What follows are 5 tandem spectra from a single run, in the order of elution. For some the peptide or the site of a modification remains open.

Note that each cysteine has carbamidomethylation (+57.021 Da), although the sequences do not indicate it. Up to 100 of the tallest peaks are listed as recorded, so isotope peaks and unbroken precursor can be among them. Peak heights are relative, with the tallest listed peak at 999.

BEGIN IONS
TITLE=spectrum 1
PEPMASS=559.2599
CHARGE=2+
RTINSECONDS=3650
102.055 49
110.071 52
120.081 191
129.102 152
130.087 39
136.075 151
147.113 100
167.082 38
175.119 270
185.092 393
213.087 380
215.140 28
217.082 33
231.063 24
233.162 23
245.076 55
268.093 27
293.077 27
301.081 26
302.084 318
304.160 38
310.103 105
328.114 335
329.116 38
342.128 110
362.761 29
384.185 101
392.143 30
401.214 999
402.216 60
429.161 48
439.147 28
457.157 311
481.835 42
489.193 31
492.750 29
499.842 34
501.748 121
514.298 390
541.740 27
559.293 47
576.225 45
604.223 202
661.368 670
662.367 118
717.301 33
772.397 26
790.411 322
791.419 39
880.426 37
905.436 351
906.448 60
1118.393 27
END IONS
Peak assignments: 175.119 y1, 304.160 y2, 401.214 y3, 514.298 y4, 661.368 y5, 790.411 y6, 905.436 y7, 501.748 y8 2+, 213.087 b2, 328.114 b3, 457.157 b4, 604.223 b5, 384.185 y3-NH3, 772.397 y6-H2O, 310.103 b3-H2O, 439.147 b4-H2O, 185.092 a2, 429.161 a4, 217.082 int DE-CO, 245.076 int DE, 342.128 int PDE, 392.143 int DEF, 102.055 immonium E, 120.081 immonium F, 329.116 b3 M+1, 402.216 y3 M+1, 662.367 y5 M+1, 791.419 y6 M+1
Putative peptide: DPDEFIPER
Chance of being right: 90%
Competing matches: DPDEFLPER, probability 10%
Modifications: none
Elemental formula: C49H72N12O18
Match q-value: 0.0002
Stretches of unproven order: none

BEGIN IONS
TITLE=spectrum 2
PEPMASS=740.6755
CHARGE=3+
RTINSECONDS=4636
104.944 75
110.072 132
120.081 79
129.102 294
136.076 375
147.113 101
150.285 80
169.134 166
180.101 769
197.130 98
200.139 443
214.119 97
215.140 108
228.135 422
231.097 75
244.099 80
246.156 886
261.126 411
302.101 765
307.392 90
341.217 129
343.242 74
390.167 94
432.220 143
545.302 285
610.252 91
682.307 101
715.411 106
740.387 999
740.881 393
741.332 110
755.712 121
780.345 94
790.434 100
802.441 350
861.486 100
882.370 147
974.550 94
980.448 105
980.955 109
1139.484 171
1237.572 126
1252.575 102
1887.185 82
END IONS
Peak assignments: 246.156 y2, 432.220 y4, 545.302 y5, 715.411 y7, 802.441 y8, 1237.572 y12, 980.448 y18 2+, 261.126 b2, 390.167 b3, 197.130 b2-CH4SO, 110.072 immonium H, 980.955 y18 2+ M+1
Putative peptide: IM(ox)EIDDHIGCAM(ox)SGLIADAR
Chance of being right: 90%
Modifications: oxidation on M2 and oxidation on M12
Elemental formula: C90H150N26O33S3
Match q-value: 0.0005
Stretches of unproven order: I1-M2, I4-I8, G9-M12, G14-L15, A17-D18, A19-R20

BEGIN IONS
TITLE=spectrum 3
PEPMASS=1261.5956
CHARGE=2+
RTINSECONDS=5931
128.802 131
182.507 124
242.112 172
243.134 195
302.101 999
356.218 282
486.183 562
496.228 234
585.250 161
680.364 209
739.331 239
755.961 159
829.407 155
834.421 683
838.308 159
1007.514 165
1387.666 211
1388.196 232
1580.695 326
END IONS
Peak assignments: 496.228 y4, 834.421 y7, 1580.695 y14, 243.134 b2, 356.218 b3, 829.407 b7, 680.364 b6-H2O
Putative peptide: ELLVNEMLGTTDENEPLQAMM(ox)K
Chance of being right: 45%
Competing matches: ELLVNEMLGTTDENEPLQAM(ox)MK, probability 45%

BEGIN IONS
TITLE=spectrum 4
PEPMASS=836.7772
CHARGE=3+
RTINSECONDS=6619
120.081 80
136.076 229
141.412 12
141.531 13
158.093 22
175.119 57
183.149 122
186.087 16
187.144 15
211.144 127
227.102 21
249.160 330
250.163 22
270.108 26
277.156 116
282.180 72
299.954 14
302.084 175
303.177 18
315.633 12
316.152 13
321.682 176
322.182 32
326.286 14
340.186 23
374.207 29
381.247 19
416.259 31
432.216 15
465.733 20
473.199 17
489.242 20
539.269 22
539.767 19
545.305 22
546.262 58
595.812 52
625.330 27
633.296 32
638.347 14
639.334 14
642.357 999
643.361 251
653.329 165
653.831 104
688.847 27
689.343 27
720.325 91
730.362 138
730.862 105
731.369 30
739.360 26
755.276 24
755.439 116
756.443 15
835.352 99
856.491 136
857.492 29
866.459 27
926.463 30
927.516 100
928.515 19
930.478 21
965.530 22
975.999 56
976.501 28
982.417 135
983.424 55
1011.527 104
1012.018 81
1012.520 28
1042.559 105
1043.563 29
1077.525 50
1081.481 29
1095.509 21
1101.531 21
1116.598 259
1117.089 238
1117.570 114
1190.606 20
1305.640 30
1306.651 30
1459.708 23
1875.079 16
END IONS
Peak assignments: 175.119 y1, 303.177 y2, 416.259 y3, 545.305 y4, 642.357 y5, 321.682 y5 2+, 755.439 y6, 856.491 y7, 927.516 y8, 1042.559 y9, 926.463 y15 2+, 975.999 y16 2+, 1011.527 y17 2+, 1116.598 y19 2+, 277.156 b2, 374.207 b3, 158.093 y1-NH3, 625.330 y5-NH3, 249.160 a2, 183.149 int PL-CO, 211.144 int PL, 227.102 int PE, 282.180 int PLA, 340.186 int IPE, 381.247 int PLAV, 120.081 immonium F, 136.076 immonium Y, 250.163 a2 M+1, 322.182 y5 2+ M+1, 643.361 y5 M+1, 756.443 y6 M+1, 857.492 y7 M+1, 928.515 y8 M+1, 976.501 y16 2+ M+1, 1043.563 y9 M+1
Putative peptide: LYPLAVYRDDFLDATIPEIQR
Chance of being right: 99%
Modifications: none
Elemental formula: C116H178N28O34
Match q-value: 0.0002
Stretches of unproven order: L1-Y2, Y7-L12

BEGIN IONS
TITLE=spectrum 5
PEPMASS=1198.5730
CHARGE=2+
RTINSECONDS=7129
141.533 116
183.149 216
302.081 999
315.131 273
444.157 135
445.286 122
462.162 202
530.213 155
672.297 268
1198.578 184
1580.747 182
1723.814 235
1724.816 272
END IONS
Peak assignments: 1724.816 y15, 315.131 b4, 462.162 b5, 672.297 b7, 444.157 b5-H2O, 1198.578 precursor 2+, 530.213 int PEDST
Putative peptide: GADAM(ox)PIPEDSTLYDLVQM(ox)GIK
Chance of being right: 60%

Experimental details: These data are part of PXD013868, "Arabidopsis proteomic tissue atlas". The sample was taken from Arabidopsis thaliana. Sample details: strain: Columbia-0; genotype: wild type. The proteins had been digested by trypsin. For these measurements the instrument was Q Exactive HF and fragmentation was done by HCD.